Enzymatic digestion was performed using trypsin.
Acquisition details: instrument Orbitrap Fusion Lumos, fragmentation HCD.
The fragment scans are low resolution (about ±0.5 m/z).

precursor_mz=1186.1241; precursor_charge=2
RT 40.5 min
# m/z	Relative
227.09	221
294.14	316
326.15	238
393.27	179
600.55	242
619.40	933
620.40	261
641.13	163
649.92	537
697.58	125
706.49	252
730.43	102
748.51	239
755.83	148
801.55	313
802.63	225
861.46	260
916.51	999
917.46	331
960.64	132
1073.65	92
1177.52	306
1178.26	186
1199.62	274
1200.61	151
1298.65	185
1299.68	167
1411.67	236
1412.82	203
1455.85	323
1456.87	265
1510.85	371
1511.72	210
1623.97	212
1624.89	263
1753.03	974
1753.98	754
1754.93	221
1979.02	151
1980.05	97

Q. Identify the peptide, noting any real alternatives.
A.
1) RSELSLDDGPEVLVLEPEVFK (confidence 0.99)

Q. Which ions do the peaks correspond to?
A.
294.14  y2
393.27  y3
619.40  y5
748.51  y6
861.46  y7
960.64  y8
1073.65  y9
1455.85  y13
801.55  b7
916.51  b8
1199.62  b11
600.55  b11^2
1298.65  b12
649.92  b12^2
1411.67  b13
706.49  b13^2
1510.85  b14
1623.97  b15
1753.03  b16
1979.02  b18
730.43  y6-H2O
227.09  b2-NH3
697.58  b13-H2O^2
1177.52  parent-H2O^2
620.40  y5 M+1
917.46  b8 M+1
1200.61  b11 M+1
1299.68  b12 M+1
1412.82  b13 M+1
1456.87  y13 M+1
1511.72  b14 M+1
1624.89  b15 M+1
1753.98  b16 M+1
1980.05  b18 M+1

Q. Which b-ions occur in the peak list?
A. b7, b8, b11, b12, b13, b14, b15, b16 and b18.

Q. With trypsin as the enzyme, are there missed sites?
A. 1, on the C-terminal side of R1.

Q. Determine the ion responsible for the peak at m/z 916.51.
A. Peak at m/z 916.51, assigned b8: the first 8 residues (RSELSLDD), charge 1+.

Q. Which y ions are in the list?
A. y2, y3, y5, y6, y7, y8, y9 and y13.